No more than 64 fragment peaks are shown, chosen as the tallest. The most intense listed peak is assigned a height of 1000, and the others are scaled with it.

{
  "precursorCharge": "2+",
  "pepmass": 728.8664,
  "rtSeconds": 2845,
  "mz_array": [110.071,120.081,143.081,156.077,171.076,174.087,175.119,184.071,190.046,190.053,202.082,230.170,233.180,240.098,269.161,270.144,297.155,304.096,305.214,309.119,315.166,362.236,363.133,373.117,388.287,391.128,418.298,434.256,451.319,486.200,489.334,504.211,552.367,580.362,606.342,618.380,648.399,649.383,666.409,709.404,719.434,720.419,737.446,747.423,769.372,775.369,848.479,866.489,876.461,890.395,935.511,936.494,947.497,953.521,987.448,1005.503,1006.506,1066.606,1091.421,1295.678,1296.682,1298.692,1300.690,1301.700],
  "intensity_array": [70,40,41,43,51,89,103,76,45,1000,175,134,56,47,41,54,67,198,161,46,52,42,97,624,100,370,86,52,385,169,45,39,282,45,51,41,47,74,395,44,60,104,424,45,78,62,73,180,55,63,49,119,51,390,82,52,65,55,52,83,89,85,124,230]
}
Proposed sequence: (ac)-M(ox)NSLSEANTK(tmtpro) (99%)
Mods: acetylation on the N-terminus, oxidation on M1 and a TMTpro tag on K10
Molecular formula: C53[13C]7H102N14[15N]2O23S
Theoretical neutral mass: 1455.7200 Da
Mass error: -1.2 ppm
Cleavages seen: 9 of 9
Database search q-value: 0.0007
Order not shown by the fragments: none
Ion assignments:
b1: 190.053
b3-18: 373.117
y4: 737.446
y3: 666.409
y6: 953.521
y1: 451.319
b3: 391.128
y2: 552.367
b2: 304.096
y5: 866.489
NS internal: 202.082
b4-18: 486.200
tag ion: 305.214
y6-17: 936.494
y4-17: 720.419
a3: 363.133
NS-28 internal: 174.087
NS-18 internal: 184.071
y3-17: 649.383
y5-18: 848.479
NSL-18 internal: 297.155
y4-18: 719.434
y7: 1066.606
NSL internal: 315.166
y6-18: 935.511
b2-64: 240.098
y3-18: 648.399
b4: 504.211

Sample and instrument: Species sampled: Homo sapiens. Cleavage enzyme: trypsin. The spectra come from Orbitrap Exploris 480, and fragmentation was by HCD.